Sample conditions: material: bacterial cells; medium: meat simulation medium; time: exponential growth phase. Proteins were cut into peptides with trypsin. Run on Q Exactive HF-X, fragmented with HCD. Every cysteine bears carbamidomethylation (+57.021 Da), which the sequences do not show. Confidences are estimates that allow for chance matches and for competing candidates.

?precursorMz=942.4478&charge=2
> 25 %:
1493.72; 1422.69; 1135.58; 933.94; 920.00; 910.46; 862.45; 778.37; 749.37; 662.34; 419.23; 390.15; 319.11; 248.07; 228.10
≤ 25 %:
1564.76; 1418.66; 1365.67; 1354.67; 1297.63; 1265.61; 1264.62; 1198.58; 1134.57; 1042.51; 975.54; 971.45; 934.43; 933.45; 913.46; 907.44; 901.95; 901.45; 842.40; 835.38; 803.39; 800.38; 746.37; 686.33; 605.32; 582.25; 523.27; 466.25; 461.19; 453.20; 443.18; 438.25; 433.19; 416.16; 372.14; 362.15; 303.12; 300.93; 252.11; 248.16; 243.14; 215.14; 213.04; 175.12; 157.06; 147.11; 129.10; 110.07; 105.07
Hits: {"LTNHGYNIEFIEM[+15.9949]MR": 0.45, "LTNHGYNIEFIEMM[+15.9949]R": 0.45}
Protein match: DNA-directed RNA polymerase subunit epsilon (rnpZA, A0A1D2KQ32) | Residues: 37-51 | Organism: Brochothrix thermosphacta | Measured neutral mass: 1882.881 Da
Fragment matches, taking the likeliest candidate:
110.07 H immonium
175.12 y(1)+
215.14 b(2)+
438.25 a(4)+
453.20 y(3)+
466.25 b(4)+
523.27 b(5)+
582.25 y(4)+
686.33 b(6)+
746.37 y(12)-CH4SO++
778.37 y(12)++
800.38 b(7)+
803.39 y(13)-CH4SO++
835.38 y(13)++
842.40 y(6)+
907.44 y(7)-CH4SO+
910.46 parent-CH4SO++
913.46 b(8)+
933.45 parent-H2O++
933.94 parent-NH3++
971.45 y(7)+
1042.51 b(9)+
1198.58 y(9)+
1354.67 y(11)-CH4SO+
1418.66 y(11)+
Probable second peptide in the scan: SCAAAGTECLISGWGNTK, charge 2, m/z 941.92; its peaks: y(1)+ 147.11, b(2)+ 248.07, y(2)+ 248.16, b(3)+ 319.11, b(4)+ 390.15, y(4)+ 419.23, b(5)+ 461.19, y(5)+ 605.32, y(6)+ 662.34, y(7)+ 749.37, y(8)+ 862.45, y(9)+ 975.54, y(10)+ 1135.58, y(11)+ 1264.62, y(12)+ 1365.67, y(13)+ 1422.69, y(14)+ 1493.72, y(15)+ 1564.76